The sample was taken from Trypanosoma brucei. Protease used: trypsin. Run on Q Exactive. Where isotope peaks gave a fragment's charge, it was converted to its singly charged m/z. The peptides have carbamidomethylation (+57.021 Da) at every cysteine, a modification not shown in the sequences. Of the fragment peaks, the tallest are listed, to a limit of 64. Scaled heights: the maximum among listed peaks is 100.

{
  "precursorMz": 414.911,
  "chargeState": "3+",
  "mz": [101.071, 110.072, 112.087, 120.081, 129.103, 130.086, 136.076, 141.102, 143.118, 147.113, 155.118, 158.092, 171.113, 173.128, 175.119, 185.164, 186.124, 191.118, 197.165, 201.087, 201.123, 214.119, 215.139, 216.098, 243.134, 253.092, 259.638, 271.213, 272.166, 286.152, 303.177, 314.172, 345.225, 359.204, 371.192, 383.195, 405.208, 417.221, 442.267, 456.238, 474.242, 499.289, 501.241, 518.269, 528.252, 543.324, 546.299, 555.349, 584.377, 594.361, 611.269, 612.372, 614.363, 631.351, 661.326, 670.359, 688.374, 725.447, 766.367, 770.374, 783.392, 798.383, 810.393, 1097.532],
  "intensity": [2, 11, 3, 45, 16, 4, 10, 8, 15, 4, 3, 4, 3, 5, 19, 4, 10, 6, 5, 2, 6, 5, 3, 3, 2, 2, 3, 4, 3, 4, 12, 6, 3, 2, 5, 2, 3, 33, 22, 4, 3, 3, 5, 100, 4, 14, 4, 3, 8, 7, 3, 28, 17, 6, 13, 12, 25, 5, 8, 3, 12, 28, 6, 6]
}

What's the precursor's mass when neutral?
Neutral mass = 3 × (m/z − 1.00728) = 1241.711 Da.

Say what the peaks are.
y1 at 175.12; y2 at 303.18; y3 at 417.22; y4 at 518.27; y4 2+ at 259.64; y5 at 631.35; y6 at 688.37; b4 at 442.27; b5 at 555.35; b6 at 612.37; y1-NH3 at 158.09; y2-NH3 at 286.15; y4-NH3 at 501.24; y6-H2O at 670.36; b6-H2O at 594.36; a6 at 584.38; int(IG-CO) at 143.12; int(IG) at 171.11; int(EA) at 201.09; int(IT) at 215.14; int(TN) at 216.10; int(IE) at 243.13; int(IEA) at 314.17; int(EAIG) at 371.19; immonium Q at 101.07; immonium R-NH3 at 112.09

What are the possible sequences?
KIEAIGITNQR
How sure: 0.99

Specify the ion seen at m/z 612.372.
The ion at m/z 612.372 is b6, corresponding to the first 6 residues (KIEAIG), charge 1+.

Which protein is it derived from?
Glycerol kinase, glycosomal (GK, Q9NJP9), residues 74 to 84.

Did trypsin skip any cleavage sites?
The sequence shows 1: after K1.

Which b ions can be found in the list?
b4, b5 and b6.